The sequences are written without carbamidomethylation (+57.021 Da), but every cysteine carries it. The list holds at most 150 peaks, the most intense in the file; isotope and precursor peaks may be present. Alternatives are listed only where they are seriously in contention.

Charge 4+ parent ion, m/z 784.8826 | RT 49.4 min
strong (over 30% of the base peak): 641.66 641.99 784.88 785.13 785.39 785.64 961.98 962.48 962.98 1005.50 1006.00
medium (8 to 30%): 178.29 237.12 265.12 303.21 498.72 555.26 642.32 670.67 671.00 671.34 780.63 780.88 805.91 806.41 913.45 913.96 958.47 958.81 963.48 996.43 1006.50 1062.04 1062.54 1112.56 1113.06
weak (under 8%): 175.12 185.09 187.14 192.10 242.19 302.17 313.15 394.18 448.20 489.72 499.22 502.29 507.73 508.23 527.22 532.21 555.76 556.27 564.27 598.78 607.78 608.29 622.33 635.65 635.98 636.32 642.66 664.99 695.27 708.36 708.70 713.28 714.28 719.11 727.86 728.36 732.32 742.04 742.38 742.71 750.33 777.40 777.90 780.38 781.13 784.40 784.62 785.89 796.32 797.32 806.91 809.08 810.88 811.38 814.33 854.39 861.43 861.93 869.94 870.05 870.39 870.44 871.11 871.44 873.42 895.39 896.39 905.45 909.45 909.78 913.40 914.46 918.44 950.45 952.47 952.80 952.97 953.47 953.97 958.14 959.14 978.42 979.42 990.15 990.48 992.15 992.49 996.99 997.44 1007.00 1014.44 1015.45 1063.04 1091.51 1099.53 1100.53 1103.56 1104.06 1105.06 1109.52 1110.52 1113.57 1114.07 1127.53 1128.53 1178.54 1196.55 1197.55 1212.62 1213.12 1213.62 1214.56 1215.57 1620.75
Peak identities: 785.39 [precursor⁴⁺ 13C2]; 785.13 [precursor⁴⁺ 13C]; 961.98 [y18²⁺]; 962.48 [y18²⁺ 13C]; 785.64 [precursor⁴⁺ 13C3]; 784.88 [precursor⁴⁺]; 1006.00 [y19²⁺ 13C]; 641.66 [y18³⁺]; 1005.50 [y19²⁺]; 962.98 [y18²⁺ 13C2]; 641.99 [y18³⁺ 13C]; 642.32 [y18³⁺ 13C2]; 671.00 [y19³⁺ 13C]; 670.67 [y19³⁺]; 1006.50 [y19²⁺ 13C2]; 806.41 [y15²⁺ 13C]; 805.91 [y15²⁺]; 780.63 [precursor-NH3⁴⁺]; 996.43 [b9-H2O]; 303.21 [y2]; 958.47 [y27³⁺ 13C]; 1113.06 [y21²⁺ 13C]; 780.88 [precursor-NH3⁴⁺ 13C]; 913.45 [y17²⁺]; 958.81 [y27³⁺ 13C2]; 265.12 [b2]; 963.48 [y18²⁺ 13C3]; 913.96 [y17²⁺ 13C]; 671.34 [y19³⁺ 13C2]; 1062.04 [y20²⁺]; 1112.56 [y21²⁺]; 1062.54 [y20²⁺ 13C]; 237.12 [a2]; 742.04 [y21³⁺]; 1113.57 [y21²⁺ 13C2]; 895.39 [b8-H2O]; 1014.44 [b9]; 953.47 [y18-NH3²⁺]; 958.14 [y27³⁺]; 780.38 [precursor-H2O⁴⁺]; 869.94 [y16²⁺]; 1063.04 [y20²⁺ 13C2]; 913.40 [b8]; 997.44 [b9-H2O 13C]; 742.38 [y21³⁺ 13C]; 914.46 [y17²⁺ 13C2]; 781.13 [precursor-NH3⁴⁺ 13C2]; 870.44 [y16²⁺ 13C]; 959.14 [y27³⁺ 13C3]; 1196.55 [b11-H2O]; 796.32 [b7-H2O]; 1099.53 [y10]; 742.71 [y21³⁺ 13C2]; 806.91 [y15²⁺ 13C2]; 728.36 [y13²⁺ 13C]; 953.97 [y18-NH3²⁺ 13C]; 713.28 [b6]; 727.86 [y13²⁺]; 1007.00 [y19²⁺ 13C3]; 1214.56 [b11]; 708.70 [y20³⁺ 13C]; 1127.53 [b10]; 527.22 [b4]; 814.33 [b7]; 996.99 [y19-NH3²⁺]; 861.93 [y16-NH3²⁺ 13C]; 1109.52 [b10-H2O]; 499.22 [a4]; 861.43 [y16-NH3²⁺]; 777.40 [y14²⁺]; 1015.45 [b9 13C]; 1212.62 [y11]; 1103.56 [y21-H2O²⁺]; 1110.52 [b10-H2O 13C]; 1215.57 [b11 13C]; 175.12 [y1]; 1100.53 [y10 13C]; 302.17 [int TVT]; 1197.55 [b11-H2O 13C]; 896.39 [b8-H2O 13C]; 905.45 [y8]; 777.90 [y14²⁺ 13C]; 622.33 [y5]; 642.66 [y18³⁺ 13C3]; 695.27 [b6-H2O]; 394.18 [b3-H2O]; 185.09 [int SP]; 708.36 [y20³⁺]; 1128.53 [b10 13C]; 1213.62 [y11 13C]; 313.15 [int PSQ]; 1114.07 [y21²⁺ 13C3]; 714.28 [b6 13C]; 1104.06 [y21-H2O²⁺ 13C]; 797.32 [b7-H2O 13C]
Top candidate: YTFDGETVTLSPSQGVNQLHGGPEGFDKR
Conf.: very strong, 99%
PTMs: none
Chemical formula: C137H206N38O47
Precursor mass error: +3.7 ppm
Organism: Escherichia coli
Neutral mass: 3135.501 Da

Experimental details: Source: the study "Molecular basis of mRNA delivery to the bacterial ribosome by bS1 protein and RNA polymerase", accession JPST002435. The sample originates from Escherichia coli. Sample details: fraction: peptide SEC fraction 7. Cleavage enzyme: trypsin. Recorded with HCD fragmentation (instrument: Orbitrap Fusion Lumos).